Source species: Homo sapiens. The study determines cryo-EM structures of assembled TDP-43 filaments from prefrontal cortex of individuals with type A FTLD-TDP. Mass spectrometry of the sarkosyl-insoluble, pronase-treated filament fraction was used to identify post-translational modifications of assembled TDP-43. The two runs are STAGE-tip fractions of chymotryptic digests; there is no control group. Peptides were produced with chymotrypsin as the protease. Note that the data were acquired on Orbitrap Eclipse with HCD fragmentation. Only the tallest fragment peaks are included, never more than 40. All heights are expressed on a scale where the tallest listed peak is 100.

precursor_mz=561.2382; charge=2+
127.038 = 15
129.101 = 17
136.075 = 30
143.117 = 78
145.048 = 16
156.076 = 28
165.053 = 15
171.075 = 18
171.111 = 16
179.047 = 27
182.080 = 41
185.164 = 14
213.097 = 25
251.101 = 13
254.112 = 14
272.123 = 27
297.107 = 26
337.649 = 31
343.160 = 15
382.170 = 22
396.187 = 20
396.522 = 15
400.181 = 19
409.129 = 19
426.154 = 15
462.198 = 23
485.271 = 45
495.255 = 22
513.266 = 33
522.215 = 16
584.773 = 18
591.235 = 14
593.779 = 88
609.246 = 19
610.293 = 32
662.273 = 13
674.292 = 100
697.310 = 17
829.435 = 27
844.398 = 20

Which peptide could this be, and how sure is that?
QC[Carbamidomethyl]HLSAQDY (0.99)

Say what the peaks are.
Imm-Y 136.08 | y1+ 182.08 | y2+ 297.11 | b3-NH3+ 409.13 | b3+ 426.15 | b4-NH3+ 522.22 | b5-NH3+ 609.25 | b6+ 697.31

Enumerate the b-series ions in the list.
b3 and b6.

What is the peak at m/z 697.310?
The signal at m/z 697.310 is annotated b6+: the first 6 residues (QCHLSA), charge 1+.

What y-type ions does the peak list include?
y1 and y2.

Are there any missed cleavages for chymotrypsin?
Missed cleavages: 1; C-terminal to L4.